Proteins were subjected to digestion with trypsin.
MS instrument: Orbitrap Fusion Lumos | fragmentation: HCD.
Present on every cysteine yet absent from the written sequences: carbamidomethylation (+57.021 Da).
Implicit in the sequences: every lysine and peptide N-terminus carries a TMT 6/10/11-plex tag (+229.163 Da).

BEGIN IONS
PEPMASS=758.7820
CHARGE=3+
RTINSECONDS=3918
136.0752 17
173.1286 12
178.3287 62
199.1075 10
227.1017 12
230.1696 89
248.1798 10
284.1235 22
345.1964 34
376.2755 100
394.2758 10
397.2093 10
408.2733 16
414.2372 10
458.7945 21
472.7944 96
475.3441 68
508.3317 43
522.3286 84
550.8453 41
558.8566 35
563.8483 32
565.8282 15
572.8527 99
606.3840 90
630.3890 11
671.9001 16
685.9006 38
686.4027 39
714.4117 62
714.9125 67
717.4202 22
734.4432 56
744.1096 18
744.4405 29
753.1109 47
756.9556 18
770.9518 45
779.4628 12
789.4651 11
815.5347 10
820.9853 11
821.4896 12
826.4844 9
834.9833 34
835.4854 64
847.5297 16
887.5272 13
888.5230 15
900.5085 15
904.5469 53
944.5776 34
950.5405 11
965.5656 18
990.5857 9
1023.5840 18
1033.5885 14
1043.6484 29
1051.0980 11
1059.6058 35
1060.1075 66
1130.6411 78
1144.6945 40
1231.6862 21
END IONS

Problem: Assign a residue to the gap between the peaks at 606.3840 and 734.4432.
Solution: It works out to 128.0592, which fits glutamine (Q) (residue mass 128.0586).

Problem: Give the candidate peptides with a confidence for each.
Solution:
1. DLKEVTPEGLQMVK, probability 99%

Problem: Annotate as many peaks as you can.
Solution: 376.28 -> y(1); 475.34 -> y(2); 606.38 -> y(3); 734.44 -> y(4); 847.53 -> y(5); 904.55 -> y(6); 1033.59 -> y(7); 1130.64 -> y(8); 565.83 -> y(8)^2+; 1231.69 -> y(9); 965.57 -> y(13)^2+; 345.20 -> b(1); 815.53 -> b(3); 408.27 -> b(3)^2+; 944.58 -> b(4); 472.79 -> b(4)^2+; 1043.65 -> b(5); 522.33 -> b(5)^2+; 1144.69 -> b(6); 572.85 -> b(6)^2+; 685.90 -> b(8)^2+; 714.41 -> b(9)^2+; 770.95 -> b(10)^2+; 834.98 -> b(11)^2+; 900.51 -> b(12)^2+; 717.42 -> y(4)-NH3; 887.53 -> y(6)-NH3; 563.85 -> b(6)-H2O^2+; 753.11 -> precursor-NH3^3+; 199.11 -> int. TP; 227.10 -> int. PE; 284.12 -> int. PEG; 397.21 -> int. PEGL; 230.17 -> whole tag; 686.40 -> b(8)^2+ M+1; 714.91 -> b(9)^2+ M+1; 835.49 -> b(11)^2+ M+1; 888.52 -> y(6)-NH3 M+1

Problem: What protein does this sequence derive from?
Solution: Bifunctional phosphoribosylaminoimidazole carboxylase/phosphoribosylaminoimidazole succinocarboxamide synthetase (PAICS, P22234), residues 233 to 246.

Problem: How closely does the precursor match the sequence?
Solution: Calculation gives m/z 758.7831, hence an error of -1.4 ppm.

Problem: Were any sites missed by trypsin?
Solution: Missed sites: 1, after K3.

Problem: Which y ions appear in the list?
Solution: y1, y2, y3, y4, y5, y6, y7, y8, y9 and y13.